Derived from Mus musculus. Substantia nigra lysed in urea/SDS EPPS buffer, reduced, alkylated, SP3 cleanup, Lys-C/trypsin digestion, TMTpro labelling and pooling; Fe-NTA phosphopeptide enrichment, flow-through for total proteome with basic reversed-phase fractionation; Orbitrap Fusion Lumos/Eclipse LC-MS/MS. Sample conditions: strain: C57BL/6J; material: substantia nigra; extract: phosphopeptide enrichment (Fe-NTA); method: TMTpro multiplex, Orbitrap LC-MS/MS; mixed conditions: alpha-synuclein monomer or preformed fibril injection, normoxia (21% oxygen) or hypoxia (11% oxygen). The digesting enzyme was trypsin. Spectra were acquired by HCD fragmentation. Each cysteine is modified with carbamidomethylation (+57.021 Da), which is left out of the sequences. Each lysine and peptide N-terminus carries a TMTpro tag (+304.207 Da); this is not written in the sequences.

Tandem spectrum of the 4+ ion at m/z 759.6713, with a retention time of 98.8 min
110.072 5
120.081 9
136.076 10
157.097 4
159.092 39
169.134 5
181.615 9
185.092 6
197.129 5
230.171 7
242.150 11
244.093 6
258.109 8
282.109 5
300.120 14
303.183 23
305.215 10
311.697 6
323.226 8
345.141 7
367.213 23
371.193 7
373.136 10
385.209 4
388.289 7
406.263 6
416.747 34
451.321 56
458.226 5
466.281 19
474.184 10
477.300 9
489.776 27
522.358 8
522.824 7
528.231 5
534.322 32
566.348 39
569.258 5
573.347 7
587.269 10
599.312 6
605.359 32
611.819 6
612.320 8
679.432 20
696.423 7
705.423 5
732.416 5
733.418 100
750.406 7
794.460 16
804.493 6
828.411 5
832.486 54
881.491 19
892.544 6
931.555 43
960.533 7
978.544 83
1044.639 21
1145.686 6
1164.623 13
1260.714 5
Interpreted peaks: 451.321 is y(1), 566.348 is y(2), 679.432 is y(3), 794.460 is y(4), 881.491 is y(5), 978.544 is y(6), 489.776 is y(6) 2+, 1164.623 is y(7), 406.263 is b(1), 477.300 is b(2), 534.322 is b(3), 605.359 is b(4), 733.418 is b(5), 832.486 is b(6), 931.555 is b(7), 1044.639 is b(8), 1145.686 is b(9), 1260.714 is b(10), 960.533 is y(6)-H2O, 705.423 is a(5), 804.493 is a(6), 157.097 is int PS-CO, 185.092 is int PS, 242.150 is int LQ, 244.093 is int DQ, 258.109 is int QE, 282.109 is int PSD-H2O, 300.120 is int PSD, 345.141 is int TDQ, 371.193 is int QEL, 373.136 is int DQE, 458.226 is int LTDQ, 474.184 is int TDQE, 528.231 is int PSDLD, 159.092 is Imm-W, 305.215 is tag ion
Peptide candidates:
1. TAGAQVVLTDQELQLWPSDLDK - 99%
Theoretical neutral mass: 3034.6472 Da; Share of listed intensity explained: 74%; Protein match: 2',3'-cyclic-nucleotide 3'-phosphodiesterase (Cnp, P16330); Taxon: Mus musculus; Precursor neutral mass: 3034.656 Da; Stretches of unproven order: Q11-L15